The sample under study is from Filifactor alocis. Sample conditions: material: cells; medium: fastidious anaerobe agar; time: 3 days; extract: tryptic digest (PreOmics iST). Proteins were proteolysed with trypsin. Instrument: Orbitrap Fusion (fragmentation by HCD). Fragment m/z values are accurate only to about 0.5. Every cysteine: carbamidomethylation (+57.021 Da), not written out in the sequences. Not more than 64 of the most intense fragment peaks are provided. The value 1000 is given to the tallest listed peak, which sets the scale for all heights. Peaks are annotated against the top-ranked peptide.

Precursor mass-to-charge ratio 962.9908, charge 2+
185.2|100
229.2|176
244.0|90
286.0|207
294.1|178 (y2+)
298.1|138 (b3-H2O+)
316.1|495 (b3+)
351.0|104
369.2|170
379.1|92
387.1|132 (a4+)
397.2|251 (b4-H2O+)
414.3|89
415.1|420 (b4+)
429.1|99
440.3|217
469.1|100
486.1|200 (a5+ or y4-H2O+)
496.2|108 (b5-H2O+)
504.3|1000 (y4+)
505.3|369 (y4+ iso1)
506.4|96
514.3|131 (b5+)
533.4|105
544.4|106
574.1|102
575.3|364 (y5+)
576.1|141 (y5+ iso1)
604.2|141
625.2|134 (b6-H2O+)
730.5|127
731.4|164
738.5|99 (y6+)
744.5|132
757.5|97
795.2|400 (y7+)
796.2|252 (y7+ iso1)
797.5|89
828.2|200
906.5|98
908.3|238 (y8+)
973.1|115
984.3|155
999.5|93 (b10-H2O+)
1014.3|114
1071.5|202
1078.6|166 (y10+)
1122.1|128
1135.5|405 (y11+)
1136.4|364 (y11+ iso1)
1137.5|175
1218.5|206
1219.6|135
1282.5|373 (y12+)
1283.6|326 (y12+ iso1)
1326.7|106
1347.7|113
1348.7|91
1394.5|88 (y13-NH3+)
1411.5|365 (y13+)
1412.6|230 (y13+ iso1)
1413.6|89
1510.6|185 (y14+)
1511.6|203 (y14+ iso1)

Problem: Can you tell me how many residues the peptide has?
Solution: It has 18 residues.

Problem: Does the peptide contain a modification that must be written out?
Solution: Yes. To be listed: oxidation on M17.

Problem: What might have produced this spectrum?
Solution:
- EGEVVEFGGLLGYAPIM[Oxidation]K (confidence 99%)